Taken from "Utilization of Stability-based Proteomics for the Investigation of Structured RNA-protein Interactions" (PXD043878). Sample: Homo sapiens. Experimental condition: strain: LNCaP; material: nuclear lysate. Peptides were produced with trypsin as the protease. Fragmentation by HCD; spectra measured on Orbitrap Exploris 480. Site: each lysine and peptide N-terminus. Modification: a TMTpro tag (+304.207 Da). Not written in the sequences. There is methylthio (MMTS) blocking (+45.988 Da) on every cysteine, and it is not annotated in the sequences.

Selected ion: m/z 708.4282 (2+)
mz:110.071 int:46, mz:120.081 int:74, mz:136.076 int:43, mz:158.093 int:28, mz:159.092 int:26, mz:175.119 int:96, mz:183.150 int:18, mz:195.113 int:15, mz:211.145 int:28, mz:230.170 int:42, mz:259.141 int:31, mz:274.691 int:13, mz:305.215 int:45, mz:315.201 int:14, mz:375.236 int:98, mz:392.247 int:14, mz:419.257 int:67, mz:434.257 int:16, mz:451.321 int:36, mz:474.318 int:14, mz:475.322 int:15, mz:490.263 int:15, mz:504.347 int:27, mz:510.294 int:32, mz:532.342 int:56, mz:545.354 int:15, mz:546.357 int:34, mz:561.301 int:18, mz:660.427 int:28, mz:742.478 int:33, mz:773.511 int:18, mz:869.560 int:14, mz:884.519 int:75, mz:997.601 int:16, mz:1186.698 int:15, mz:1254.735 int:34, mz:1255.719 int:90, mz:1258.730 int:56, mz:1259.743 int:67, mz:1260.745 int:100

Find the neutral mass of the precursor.
By the relation M = (m/z − 1.00728) × 2, M is 1414.842 Da.

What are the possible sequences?
  NIPLLADVTR (confidence 99%)

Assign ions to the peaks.
375.236 y3
175.119 y1
884.519 y8
419.257 b1
532.342 b2
305.215 whole tag
742.478 b4
510.294 int PLLAD
259.141 y2-NH3
158.093 y1-NH3
504.347 a2
561.301 y5
997.601 y9
490.263 y4

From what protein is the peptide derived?
Peroxiredoxin-2 (PRDX2, P32119), residues 100 to 109.

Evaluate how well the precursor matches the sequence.
Compared with the calculated m/z (708.4307), the error amounts to -3.5 ppm.

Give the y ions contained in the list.
y1, y3, y4, y5, y8 and y9.

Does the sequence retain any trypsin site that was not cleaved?
None were missed.